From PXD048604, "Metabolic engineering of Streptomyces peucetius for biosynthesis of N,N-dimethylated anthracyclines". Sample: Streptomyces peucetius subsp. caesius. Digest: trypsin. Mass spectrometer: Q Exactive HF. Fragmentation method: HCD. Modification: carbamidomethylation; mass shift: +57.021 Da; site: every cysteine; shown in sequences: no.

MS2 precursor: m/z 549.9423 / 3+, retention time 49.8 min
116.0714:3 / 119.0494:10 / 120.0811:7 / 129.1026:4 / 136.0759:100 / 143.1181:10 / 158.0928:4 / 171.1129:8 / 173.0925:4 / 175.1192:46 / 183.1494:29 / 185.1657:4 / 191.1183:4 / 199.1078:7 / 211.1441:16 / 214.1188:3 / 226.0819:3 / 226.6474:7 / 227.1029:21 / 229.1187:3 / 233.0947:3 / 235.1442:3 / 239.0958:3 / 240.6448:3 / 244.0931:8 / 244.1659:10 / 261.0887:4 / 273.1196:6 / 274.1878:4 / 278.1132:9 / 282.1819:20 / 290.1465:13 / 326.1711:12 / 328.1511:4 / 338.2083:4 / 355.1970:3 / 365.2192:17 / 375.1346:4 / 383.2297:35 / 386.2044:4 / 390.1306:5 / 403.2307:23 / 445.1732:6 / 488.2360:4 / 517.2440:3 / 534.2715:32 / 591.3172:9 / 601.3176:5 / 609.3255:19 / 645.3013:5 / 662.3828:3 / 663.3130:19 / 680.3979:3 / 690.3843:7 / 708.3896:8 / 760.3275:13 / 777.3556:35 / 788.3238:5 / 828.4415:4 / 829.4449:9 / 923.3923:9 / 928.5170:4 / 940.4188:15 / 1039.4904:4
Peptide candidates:
- PIATPEVYNEMLDR, probability 99%
Formula: C72H114N18O24S
Calculated monoisotopic mass: 1646.7974 Da
Matched intensity: 82%
Cleavages seen: 11 of 13
Observed mass: 1646.805 Da
Residues the ladder does not order: P1-I2, P5-E6
Ion assignments: immonium Y at 136.0759, y1-17 at 158.0928, int TP-28 at 171.1129, int AT at 173.0925, y1 at 175.1192, a2 at 183.1494, int TP at 199.1078, b2 at 211.1441, int NE-18 at 226.0819, int PE at 227.1029, int EV at 229.1187, int EM-28 at 233.0947, int NE at 244.0931, int EM at 261.0887, y2-17 at 273.1196, int YN at 278.1132, b3 at 282.1819, y2 at 290.1465, int PEV at 326.1711, int TPE at 328.1511, b4-18 at 365.2192, int NEM at 375.1346, b4 at 383.2297, y3-17 at 386.2044, y3 at 403.2307, y4-17 at 517.2440, y4 at 534.2715, b6-18 at 591.3172, b6 at 609.3255, y5-18 at 645.3013, y5 at 663.3130, a7 at 680.3979, b7-18 at 690.3843, b7 at 708.3896, y6-17 at 760.3275, y6 at 777.3556, y7-17 at 923.3923, y7 at 940.4188, y8 at 1039.4904